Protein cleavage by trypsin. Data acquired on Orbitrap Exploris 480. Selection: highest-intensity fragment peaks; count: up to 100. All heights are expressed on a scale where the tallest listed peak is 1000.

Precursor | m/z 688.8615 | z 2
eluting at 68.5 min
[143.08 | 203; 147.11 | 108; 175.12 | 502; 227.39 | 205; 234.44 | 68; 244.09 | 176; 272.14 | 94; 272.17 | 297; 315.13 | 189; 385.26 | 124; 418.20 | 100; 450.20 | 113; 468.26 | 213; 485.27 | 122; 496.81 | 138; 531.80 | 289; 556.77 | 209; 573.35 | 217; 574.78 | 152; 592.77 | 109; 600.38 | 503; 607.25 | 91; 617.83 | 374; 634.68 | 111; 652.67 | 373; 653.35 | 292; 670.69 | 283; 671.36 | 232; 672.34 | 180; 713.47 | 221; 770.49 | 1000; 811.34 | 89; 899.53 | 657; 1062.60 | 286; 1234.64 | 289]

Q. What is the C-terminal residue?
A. R = arginine.

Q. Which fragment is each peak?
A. 175.12 y1 | 272.17 y2 | 385.26 y3 | 600.38 y5 | 713.47 y6 | 770.49 y7 | 899.53 y8 | 1062.60 y9 | 531.80 y9(2+) | 1234.64 y11 | 617.83 y11(2+) | 653.35 y12(2+) | 143.08 b2 | 315.13 b4 | 244.09 AGD internal

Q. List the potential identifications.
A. AAGDYEGLSKLPR [0.99]

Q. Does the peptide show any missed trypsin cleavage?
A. Cleavage did not occur after K10; the total is 1.